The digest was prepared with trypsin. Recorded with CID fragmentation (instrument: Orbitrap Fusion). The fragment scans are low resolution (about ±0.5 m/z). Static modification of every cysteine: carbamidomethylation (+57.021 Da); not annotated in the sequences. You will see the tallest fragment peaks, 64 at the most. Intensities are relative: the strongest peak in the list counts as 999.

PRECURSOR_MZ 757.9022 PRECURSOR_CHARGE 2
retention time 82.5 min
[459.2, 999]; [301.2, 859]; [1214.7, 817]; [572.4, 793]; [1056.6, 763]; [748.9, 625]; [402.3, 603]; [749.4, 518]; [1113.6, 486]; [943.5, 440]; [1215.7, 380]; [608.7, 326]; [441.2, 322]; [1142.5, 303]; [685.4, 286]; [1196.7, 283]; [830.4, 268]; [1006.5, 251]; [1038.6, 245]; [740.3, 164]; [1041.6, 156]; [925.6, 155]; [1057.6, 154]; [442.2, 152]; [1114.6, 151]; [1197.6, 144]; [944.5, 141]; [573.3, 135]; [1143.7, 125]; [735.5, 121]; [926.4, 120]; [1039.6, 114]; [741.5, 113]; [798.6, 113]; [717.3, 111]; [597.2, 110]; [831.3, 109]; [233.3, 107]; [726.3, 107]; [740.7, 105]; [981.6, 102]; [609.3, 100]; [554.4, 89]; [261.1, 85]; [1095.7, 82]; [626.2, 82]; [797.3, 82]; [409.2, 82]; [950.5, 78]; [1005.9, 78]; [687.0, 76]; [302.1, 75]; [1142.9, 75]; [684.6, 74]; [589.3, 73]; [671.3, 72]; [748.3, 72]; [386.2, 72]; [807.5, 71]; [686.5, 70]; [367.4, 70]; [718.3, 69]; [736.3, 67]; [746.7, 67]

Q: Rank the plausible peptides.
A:
1) GDSITDQIIIGTPGK (very high)

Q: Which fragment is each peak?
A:
459.2,y5
301.2,y3
1214.7,b12
572.4,y6
1056.6,b10
748.9,precursor-H2O^2
402.3,y4
1113.6,b11
943.5,b9
1215.7,b12 M+1
441.2,y5-H2O
1142.5,y11
685.4,y7
1196.7,b12-H2O
830.4,b8
1038.6,b10-H2O
1041.6,y10
925.6,b9-H2O
1057.6,b10 M+1
1114.6,b11 M+1
944.5,b9 M+1
573.3,y6 M+1
798.6,y8
717.3,b7
831.3,b8 M+1
554.4,y6-H2O
1095.7,b11-H2O
589.3,b6
686.5,y7 M+1

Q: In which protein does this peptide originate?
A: RNA helicase (AB1Y20_022348, A0AB34JFY1), residues 183 to 197.

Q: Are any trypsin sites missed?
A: Missed cleavages: none.

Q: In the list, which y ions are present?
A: y3, y4, y5, y6, y7, y8, y10 and y11.